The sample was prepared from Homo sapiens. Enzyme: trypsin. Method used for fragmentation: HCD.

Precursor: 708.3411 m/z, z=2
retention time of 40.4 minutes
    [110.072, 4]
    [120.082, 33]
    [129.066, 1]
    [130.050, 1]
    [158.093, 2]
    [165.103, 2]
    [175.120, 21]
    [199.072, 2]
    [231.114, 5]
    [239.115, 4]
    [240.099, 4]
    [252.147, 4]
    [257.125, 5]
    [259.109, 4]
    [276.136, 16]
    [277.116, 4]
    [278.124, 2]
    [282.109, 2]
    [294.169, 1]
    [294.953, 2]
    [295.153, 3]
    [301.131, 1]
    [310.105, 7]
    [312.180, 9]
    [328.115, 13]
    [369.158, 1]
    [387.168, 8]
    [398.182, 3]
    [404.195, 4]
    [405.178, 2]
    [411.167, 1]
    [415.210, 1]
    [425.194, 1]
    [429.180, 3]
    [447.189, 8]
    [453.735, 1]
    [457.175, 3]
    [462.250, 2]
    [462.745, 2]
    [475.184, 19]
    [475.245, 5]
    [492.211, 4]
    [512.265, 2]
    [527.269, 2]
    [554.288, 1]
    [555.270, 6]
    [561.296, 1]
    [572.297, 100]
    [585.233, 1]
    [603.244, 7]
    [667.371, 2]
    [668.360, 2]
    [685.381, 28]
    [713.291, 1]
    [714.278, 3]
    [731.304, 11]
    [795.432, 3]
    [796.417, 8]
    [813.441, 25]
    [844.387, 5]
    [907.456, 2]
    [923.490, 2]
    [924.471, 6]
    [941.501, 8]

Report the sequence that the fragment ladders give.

Neutral precursor mass: 1414.668 Da, from m/z 708.3411 at charge 2+.

y ladder from the C-terminus, baseline water + proton = 19.018:
y1 175.120: +156.102 = R
y2 312.180: +137.060 = H
y3 475.245: +163.065 = Y
y4 572.297: +97.052 = P
y5 685.381: +113.084 = L/I
y6 813.441: +128.060 = Q
y7 941.501: +128.060 = Q
MH+ - last y ion: 474.17 = residues not identified by this step

b ladder, starting at 1.007 for a proton, read from the N-terminus:
b ion 199.072: +198.065 = residues not identified by this step
b ion 328.115: +129.043 = E
b ion 475.184: +147.069 = F
b ion 603.244: +128.060 = Q
b ion 731.304: +128.060 = Q
b ion 844.387: +113.083 = L/I

These steps get as far as <198.065>EFQQLPYHR, leaving the gaps open. I and L are not distinguished.

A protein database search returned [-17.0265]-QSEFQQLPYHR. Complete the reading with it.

- [-17.0265]-QS: calculated 198.064, observed 198.065
Its calculated mass is 1414.663 Da, and the precursor gives 1414.668.

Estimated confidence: 0.99
Peak annotations: 175.120 = y1; 312.180 = y2; 475.245 = y3; 572.297 = y4; 685.381 = y5; 813.441 = y6; 941.501 = y7; 199.072 = b2; 328.115 = b3; 475.184 = b4; 603.244 = b5; 731.304 = b6; 844.387 = b7; 158.093 = y1-NH3; 294.169 = y2-H2O; 295.153 = y2-NH3; 554.288 = y4-H2O; 555.270 = y4-NH3; 668.360 = y5-NH3; 796.417 = y6-NH3; 924.471 = y7-NH3; 462.745 = y7-NH3(2+); 310.105 = b3-H2O; 457.175 = b4-H2O; 585.233 = b5-H2O; 713.291 = b6-H2O; 714.278 = b6-NH3; 447.189 = a4; 257.125 = int. QQ; 276.136 = int. FQ; 301.131 = int. YH; 387.168 = int. EFQ-H2O; 398.182 = int. PYH; 404.195 = int. FQQ; 405.178 = int. EFQ; 492.211 = int. SEFQ; 110.072 = imm. H; 120.082 = imm. F